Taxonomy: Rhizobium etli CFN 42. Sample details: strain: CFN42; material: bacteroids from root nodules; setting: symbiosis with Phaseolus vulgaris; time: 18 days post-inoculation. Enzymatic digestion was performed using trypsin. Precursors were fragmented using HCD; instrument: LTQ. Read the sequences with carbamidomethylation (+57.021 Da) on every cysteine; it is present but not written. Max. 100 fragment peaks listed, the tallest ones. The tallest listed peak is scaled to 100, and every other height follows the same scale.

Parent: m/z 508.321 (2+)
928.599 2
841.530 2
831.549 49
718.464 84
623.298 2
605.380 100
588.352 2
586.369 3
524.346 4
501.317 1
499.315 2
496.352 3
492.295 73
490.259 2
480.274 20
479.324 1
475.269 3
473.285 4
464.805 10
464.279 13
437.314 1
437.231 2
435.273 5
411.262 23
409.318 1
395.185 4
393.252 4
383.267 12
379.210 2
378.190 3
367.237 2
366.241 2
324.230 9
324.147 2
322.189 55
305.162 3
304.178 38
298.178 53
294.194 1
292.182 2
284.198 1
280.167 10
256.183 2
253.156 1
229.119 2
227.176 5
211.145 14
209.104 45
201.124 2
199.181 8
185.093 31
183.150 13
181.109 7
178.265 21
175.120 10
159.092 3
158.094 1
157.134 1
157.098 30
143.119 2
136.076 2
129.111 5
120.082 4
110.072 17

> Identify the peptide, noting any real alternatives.
SPLLIGLFR (0.99)

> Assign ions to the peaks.
imm. F = 120.082, a2 = 157.098, y1-NH3 = 158.094, y1 = 175.120, int(PL-CO) = 183.150, b2 = 185.093, int(LL-CO) = 199.181, int(PL) = 211.145, int(LL) = 227.176, b3-H2O = 280.167, int(LIG) = 284.198, b3 = 298.178, y2-H2O = 304.178, y2-NH3 = 305.162, y2 = 322.189, int(PLL) = 324.230, a4 = 383.267, b4-H2O = 393.252, b4 = 411.262, y3 = 435.273, int(PLLI) = 437.314, y8++ = 464.805, y4-NH3 = 475.269, y4 = 492.295, a5 = 496.352, p-H2O++ = 499.315, b5 = 524.346, y5-NH3 = 588.352, y5 = 605.380, y6 = 718.464, y7 = 831.549, b8 = 841.530, y8 = 928.599

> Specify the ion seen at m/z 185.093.
The peak at m/z 185.093 is b2: the first 2 residues (SP), charge 1+.

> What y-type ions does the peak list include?
y1, y2, y3, y4, y5, y6, y7 and y8.

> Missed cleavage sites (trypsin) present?
There are none.

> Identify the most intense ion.
m/z 605.380 is assigned as y5, that is, the last 5 residues (IGLFR), charge 1+.